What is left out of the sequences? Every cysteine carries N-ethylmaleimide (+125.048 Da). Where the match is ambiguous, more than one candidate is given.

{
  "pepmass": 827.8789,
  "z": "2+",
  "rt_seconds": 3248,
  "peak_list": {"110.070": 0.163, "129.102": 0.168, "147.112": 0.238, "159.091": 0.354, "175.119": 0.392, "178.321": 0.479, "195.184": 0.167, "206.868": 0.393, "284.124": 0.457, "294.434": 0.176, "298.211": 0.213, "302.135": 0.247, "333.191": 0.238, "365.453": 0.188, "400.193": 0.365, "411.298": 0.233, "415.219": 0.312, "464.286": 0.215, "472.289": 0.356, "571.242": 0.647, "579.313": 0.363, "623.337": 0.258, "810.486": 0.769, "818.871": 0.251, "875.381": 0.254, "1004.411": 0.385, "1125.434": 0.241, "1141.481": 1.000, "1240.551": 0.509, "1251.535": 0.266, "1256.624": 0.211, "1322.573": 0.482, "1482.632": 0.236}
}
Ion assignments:
- 110.070: immonium H
- 129.102: y1-H2O
- 147.112: y1
- 159.091: immonium W
- 284.124: b3-H2O
- 302.135: b3
- 333.191: y2
- 415.219: b4
- 571.242: y8 2+
- 818.871: parent-H2O 2+
- 875.381: y6
- 1004.411: y7
- 1141.481: y8
- 1240.551: y9
- 1251.535: b10
- 1322.573: b11
Ranking:
1. ATEIVHECNEAWK - almost certain, 99%
Modified residues: only the fixed ones; Chemical formula: C72H107N19O24S; Precursor error: -1.5 ppm; Share of listed intensity explained: 53%

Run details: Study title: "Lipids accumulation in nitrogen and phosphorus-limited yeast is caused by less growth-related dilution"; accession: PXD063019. The study covers Yarrowia lipolytica and Rhodotorula toruloides. Sample details: strain: IFO0880; material: cells; method: label-free data-dependent acquisition, Orbitrap Fusion Lumos. Enzyme: trypsin. Ion dissociation was performed by HCD.